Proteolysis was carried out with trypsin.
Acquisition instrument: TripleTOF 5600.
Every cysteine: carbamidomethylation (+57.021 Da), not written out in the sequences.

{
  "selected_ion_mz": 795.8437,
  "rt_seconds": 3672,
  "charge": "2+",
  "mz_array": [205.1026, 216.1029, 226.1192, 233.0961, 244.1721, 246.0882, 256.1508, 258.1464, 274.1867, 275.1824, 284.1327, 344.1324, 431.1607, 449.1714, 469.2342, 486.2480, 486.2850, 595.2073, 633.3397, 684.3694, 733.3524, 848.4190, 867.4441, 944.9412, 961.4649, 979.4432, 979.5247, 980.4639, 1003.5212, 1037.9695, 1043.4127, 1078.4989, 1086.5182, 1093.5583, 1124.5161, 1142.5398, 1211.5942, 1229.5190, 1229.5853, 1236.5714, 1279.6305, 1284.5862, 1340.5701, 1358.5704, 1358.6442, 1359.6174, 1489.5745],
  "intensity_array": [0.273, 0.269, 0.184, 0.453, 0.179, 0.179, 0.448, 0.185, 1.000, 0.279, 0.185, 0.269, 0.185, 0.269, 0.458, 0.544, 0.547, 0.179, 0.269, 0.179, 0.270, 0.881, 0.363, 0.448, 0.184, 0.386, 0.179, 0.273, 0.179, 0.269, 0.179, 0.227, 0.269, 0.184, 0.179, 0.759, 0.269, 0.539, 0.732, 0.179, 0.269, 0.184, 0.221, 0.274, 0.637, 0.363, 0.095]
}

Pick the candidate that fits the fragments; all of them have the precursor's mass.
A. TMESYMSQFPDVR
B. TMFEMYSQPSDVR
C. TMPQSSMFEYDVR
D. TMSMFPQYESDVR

The answer is TMESYMSQFPDVR, option A.

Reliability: 0.90
Peak assignments:
- 274.1867: y2+
- 848.4190: y7+
- 1142.5398: y9+
- 1229.5853: y10+
- 469.2342: y4-NH3+
- 233.0961: b2+
- 205.1026: a2+
- 344.1324: b3-H2O+
- 449.1714: b4+
- 633.3397: y5+
- 1340.5701: y11-H2O+
- 431.1607: b4-H2O+
- 961.4649: y8-H2O+
- 1124.5161: y9-H2O+